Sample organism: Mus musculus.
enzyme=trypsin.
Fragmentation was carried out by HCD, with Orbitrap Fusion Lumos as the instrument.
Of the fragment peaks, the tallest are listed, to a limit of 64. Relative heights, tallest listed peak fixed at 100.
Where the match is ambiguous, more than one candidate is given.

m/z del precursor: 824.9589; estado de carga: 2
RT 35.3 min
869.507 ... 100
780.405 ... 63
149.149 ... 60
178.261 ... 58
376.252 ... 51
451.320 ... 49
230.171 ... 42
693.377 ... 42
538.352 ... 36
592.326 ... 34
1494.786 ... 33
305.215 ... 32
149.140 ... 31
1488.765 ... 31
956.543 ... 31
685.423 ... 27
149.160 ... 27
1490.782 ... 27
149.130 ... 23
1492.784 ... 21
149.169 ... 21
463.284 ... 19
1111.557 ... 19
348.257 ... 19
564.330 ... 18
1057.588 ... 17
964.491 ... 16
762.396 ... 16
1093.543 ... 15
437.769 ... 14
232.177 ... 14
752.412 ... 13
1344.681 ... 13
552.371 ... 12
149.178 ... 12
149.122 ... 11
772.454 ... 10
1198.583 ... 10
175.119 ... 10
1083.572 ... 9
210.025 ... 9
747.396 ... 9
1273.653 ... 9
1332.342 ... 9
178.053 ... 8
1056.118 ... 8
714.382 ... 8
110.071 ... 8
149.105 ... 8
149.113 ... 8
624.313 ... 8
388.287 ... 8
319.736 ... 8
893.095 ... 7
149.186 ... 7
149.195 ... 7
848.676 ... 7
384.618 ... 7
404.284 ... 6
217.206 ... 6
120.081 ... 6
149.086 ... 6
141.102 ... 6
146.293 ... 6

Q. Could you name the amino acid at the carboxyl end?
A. Lysine [K].

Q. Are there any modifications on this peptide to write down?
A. Yes, this peptide has a TMTpro tag on the N-terminus and a TMTpro tag on K10.

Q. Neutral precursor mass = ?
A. 1647.903 Da. Working: subtract the proton mass 1.00728 from the m/z, then multiply by 2.

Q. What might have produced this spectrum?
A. (tmtpro)-ASETSPSFSK(tmtpro) [firm, 99%]

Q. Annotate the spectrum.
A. 869.507 is y5; 780.405 is b5; 376.252 is b1; 451.320 is y1; 693.377 is b4; 538.352 is y2; 592.326 is b3; 305.215 is cleaved tag; 956.543 is y6; 685.423 is y3; 463.284 is b2; 1111.557 is b8; 348.257 is a1; 564.330 is a3; 1057.588 is y7; 964.491 is b7; 762.396 is b5-H2O; 1093.543 is b8-H2O; 752.412 is a5; 772.454 is y4; 1198.583 is b9; 1083.572 is a8; 1273.653 is y9; 120.081 is imm. F

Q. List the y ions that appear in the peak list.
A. y1, y2, y3, y4, y5, y6, y7 and y9.

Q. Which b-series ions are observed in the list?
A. b1, b2, b3, b4, b5, b7, b8 and b9.